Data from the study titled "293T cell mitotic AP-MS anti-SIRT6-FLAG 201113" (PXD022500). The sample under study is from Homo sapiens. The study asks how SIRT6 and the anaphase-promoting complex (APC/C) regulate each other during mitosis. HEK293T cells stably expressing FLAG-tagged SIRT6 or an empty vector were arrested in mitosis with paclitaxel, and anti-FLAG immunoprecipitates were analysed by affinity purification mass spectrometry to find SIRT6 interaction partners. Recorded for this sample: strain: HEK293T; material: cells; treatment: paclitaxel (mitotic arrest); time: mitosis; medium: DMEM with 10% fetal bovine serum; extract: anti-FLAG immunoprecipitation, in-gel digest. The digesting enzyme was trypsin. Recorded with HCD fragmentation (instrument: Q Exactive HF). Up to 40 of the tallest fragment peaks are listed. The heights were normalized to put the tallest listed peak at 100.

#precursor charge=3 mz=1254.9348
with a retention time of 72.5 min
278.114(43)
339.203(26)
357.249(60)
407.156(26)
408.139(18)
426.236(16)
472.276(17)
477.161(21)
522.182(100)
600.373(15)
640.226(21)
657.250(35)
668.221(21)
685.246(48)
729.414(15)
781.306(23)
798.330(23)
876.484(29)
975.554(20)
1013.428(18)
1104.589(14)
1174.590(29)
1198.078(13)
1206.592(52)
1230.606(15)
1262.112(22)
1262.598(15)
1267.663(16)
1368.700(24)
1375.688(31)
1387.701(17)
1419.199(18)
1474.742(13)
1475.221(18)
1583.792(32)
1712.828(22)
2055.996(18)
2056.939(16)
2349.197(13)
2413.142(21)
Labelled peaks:
mz,ion
357.249,y_3
472.276,y_4
600.373,y_5
729.414,y_6
876.484,y_7
975.554,y_8
1104.589,y_9
1267.663,y_10
1368.700,y_11
1583.792,y_13
1712.828,y_14
1206.592,y_20²⁺
1375.688,y_23²⁺
1419.199,y_24²⁺
278.114,b_2
407.156,b_3
522.182,b_4
685.246,b_5
798.330,b_6
1013.428,b_8
1174.590,y_20-CH4SO²⁺
1198.078,y_20-NH3²⁺
1262.112,y_21-NH3²⁺
657.250,a_5
339.203,int. PLQ
408.139,int. YED
426.236,int. LQSP
Top candidate: [Carbamidomethyl]-GYEDYLQSPLQPLM[Oxidation]DNLESQTYEVFEKDPIK (confidence 0.70)